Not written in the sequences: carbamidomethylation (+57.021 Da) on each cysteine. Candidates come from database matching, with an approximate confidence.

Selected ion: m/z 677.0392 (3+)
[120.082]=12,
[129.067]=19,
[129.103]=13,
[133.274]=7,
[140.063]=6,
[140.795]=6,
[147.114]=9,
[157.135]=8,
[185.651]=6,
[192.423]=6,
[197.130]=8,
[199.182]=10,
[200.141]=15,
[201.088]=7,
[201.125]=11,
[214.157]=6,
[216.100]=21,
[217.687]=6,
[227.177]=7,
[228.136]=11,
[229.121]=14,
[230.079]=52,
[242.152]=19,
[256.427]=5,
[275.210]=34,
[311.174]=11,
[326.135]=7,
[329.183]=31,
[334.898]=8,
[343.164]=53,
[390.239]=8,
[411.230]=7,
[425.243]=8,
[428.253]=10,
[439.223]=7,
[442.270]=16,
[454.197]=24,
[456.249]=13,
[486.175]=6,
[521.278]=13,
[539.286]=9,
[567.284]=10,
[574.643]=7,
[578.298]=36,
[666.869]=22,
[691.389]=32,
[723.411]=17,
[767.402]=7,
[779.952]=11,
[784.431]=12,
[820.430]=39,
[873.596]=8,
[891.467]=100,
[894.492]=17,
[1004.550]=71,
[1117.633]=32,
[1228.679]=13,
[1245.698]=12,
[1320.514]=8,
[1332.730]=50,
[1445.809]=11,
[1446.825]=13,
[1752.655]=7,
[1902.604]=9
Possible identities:
#1 GALDNLLSQLIAELGMDKK (0.99)
Mass error: +1.6 ppm
Explained intensity: 84%
Backbone bonds with an ion: 16 of 18
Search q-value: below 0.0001
Measured neutral mass: 2028.096 Da
Stretches of unproven order: G1-A2, D4-N5
Fragment assignments:
891.467: y8
1004.550: y9
343.164: internal-LDN
230.079: internal-DN
1332.730: y12
820.430: y7
578.298: y5
275.210: y2
691.389: y6
1117.633: y10
329.183: internal-LSQ
454.197: b5-NH3
666.869: y12^2
216.100: internal-SQ
129.067: b2
242.152: b3
723.411: y13^2
894.492: y16^2
442.270: internal-LLSQ
200.141: internal-NL-CO
229.121: internal-LD
456.249: internal-LDNL
521.278: y4
129.103: y1-H2O
1228.679: y11-NH3
1245.698: y11
784.431: b8
228.136: internal-NL
1445.809: y13
311.174: internal-LSQ-H2O
201.125: internal-LS
779.952: y14^2
428.253: internal-NLLS
567.284: b6-NH3
199.182: internal-LL-CO
147.114: y1
390.239: y3
227.177: internal-LL
201.088: internal-AE
767.402: b8-NH3
214.157: a3

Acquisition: Digestion was done with trypsin. The spectra come from Orbitrap Exploris 480, and fragmentation was by HCD.